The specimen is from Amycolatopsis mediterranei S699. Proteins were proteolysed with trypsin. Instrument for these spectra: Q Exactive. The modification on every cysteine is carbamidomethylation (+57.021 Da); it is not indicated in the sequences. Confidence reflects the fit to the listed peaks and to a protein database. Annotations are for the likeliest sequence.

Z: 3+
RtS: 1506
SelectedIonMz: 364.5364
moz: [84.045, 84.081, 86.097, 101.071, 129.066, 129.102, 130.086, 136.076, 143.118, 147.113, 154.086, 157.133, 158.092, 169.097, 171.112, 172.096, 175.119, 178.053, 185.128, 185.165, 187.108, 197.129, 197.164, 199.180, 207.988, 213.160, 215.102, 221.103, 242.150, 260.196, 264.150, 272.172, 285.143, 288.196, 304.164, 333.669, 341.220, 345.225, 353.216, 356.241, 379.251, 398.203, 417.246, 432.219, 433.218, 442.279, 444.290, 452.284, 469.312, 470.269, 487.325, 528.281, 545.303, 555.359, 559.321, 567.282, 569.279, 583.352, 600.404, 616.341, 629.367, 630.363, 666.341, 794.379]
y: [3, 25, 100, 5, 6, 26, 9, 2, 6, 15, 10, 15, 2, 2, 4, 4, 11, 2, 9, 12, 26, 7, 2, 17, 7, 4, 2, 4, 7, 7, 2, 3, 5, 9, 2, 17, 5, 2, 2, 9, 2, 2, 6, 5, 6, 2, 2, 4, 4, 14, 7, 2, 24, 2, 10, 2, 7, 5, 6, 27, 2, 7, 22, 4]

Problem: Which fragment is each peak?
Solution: 86.097 Imm-L/I, 333.669 y5 2+, 199.180 a2, 175.119 y1, 242.150 int(LAG), 569.279 y4, 433.218 y8 2+, 285.143 y4 2+, 432.219 y3, 101.071 Imm-Q, 84.045 Imm-E-H2O, 304.164 y2, 158.092 y1-NH3

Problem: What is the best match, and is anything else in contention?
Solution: LLAGAPHQER (almost certain)